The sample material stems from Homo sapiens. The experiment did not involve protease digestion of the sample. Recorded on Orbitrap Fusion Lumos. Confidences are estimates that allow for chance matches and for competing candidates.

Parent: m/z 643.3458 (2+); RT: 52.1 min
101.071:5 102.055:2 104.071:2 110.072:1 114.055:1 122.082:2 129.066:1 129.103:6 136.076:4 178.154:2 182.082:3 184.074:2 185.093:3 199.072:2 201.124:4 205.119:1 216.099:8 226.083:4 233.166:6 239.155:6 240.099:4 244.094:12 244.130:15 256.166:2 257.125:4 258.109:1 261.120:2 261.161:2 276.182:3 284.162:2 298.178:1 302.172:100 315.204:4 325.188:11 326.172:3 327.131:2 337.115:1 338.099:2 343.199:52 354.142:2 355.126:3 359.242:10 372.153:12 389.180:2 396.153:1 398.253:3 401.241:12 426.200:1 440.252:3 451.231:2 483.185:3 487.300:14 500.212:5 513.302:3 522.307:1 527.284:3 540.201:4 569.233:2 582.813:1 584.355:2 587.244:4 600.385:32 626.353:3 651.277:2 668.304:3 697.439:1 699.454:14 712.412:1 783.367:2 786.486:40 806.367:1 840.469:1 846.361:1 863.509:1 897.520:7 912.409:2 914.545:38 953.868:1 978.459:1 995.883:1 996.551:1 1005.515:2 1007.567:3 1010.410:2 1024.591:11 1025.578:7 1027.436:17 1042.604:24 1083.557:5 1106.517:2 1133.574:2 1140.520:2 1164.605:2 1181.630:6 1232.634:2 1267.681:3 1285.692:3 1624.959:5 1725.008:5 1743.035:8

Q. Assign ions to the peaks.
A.
  786.486 y7
  914.545 y8
  600.385 y5
  1042.604 y9
  487.300 y4
  699.454 y6
  244.094 b2
  372.153 b3
  1024.591 y9-H2O
  359.242 y3
  216.099 a2
  1025.578 y9-NH3
  897.520 y8-NH3
  1083.557 b9
  500.212 b4
  101.071 immonium Q
  587.244 b5
  226.083 b2-H2O
  1285.692 parent
  355.126 b3-NH3
  398.253 internal-LQR
  668.304 b6-H2O
  483.185 b4-NH3
  354.142 b3-H2O
  102.055 immonium E
  569.233 b5-H2O

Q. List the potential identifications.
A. NEQQSVLQRIA
Probability correct: 99%
Competing matches: n/a